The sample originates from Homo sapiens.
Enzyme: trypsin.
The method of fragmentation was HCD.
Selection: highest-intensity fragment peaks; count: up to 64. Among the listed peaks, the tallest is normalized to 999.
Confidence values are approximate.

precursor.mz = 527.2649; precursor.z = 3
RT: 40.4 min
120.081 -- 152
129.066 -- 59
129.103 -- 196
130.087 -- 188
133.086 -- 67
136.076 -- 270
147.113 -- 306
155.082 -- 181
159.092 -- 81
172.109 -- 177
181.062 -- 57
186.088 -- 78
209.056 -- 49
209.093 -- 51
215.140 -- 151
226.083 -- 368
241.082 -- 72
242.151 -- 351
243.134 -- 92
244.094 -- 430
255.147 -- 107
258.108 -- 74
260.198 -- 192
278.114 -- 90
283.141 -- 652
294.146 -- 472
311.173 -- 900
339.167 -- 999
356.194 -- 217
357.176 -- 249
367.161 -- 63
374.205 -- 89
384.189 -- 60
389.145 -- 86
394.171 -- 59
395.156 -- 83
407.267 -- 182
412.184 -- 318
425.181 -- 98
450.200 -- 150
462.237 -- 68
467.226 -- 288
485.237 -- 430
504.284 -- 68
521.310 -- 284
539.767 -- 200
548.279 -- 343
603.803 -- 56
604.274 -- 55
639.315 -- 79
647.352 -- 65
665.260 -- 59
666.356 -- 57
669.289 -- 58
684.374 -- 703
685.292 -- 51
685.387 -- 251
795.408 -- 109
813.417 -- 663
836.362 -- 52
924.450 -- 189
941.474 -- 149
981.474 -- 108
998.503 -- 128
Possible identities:
1) ENIQPGQEYNFLK	0.99
PTMs: none; Formula: C71H106N18O23; Monoisotopic mass: 1578.7678 Da; Share of listed intensity explained: 72%; Cleavages seen: 11 of 12; Precursor neutral mass: 1578.773 Da; Order taken from the database: E1-N2
Ions assigned: immonium F (120.081), y1-H2O (129.103), y1-NH3 (130.087), immonium Y (136.076), y1 (147.113), int(PG) (155.082), int(GQ) (186.088), b2-H2O (226.083), int(IQ) (242.151), b2 (244.094), int(QE) (258.108), y2 (260.198), int(YN) (278.114), int(QPG) (283.141), b3-H2O (339.167), int(NIQ) (356.194), b3 (357.176), y3 (407.267), int(PGQE) (412.184), int(YNF) (425.181), y7-H2O^2+ (462.237), b4-H2O (467.226), b4 (485.237), y4-NH3 (504.284), y4 (521.310), y9-NH3^2+ (539.767), y9^2+ (548.279), b6 (639.315), y5 (684.374), y6-H2O (795.408), y6 (813.417), y7-NH3 (924.450), y7 (941.474), y8-NH3 (981.474), y8 (998.503)